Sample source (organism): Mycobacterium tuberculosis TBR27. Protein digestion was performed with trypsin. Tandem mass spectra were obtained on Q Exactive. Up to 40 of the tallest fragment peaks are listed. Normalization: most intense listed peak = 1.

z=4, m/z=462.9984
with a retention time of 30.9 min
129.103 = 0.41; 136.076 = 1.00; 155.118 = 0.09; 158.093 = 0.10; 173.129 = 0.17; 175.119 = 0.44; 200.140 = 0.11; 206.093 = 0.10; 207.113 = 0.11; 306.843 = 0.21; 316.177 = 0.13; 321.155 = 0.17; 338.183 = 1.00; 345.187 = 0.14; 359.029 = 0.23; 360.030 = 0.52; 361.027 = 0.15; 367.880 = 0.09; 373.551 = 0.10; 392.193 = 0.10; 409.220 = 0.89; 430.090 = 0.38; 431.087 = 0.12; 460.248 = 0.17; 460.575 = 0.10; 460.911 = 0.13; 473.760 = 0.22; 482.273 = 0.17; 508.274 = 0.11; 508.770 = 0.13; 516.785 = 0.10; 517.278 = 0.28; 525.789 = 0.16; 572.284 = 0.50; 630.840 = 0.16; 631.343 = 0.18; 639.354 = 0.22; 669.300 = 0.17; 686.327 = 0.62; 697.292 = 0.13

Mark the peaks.
136.076 imm(Y), 158.093 y1-NH3, 175.119 y1, 200.140 b2, 321.155 y2-NH3, 338.183 y2, 392.193 y3-NH3, 409.220 y3, 473.760 b8-NH3 2+, 482.273 b8 2+, 516.785 b9-H2O 2+, 517.278 b9-NH3 2+, 525.789 b9 2+, 572.284 y4, 630.840 b11-NH3 2+, 631.343 b11-NH3 2+ isotope, 639.354 b11 2+, 669.300 y5-NH3, 686.327 y5

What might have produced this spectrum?
KAKEQQLHSLNYAYR 99%

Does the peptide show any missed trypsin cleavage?
2, namely after K1 and K3.

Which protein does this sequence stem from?
Large ribosomal subunit protein bL20 (rplT, P9WHC5), residues 34 to 48.

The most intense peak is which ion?
Ion y2 is the peak at m/z 338.183: the last 2 residues (YR), charge 1+.

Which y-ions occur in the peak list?
y1, y2, y3, y4 and y5.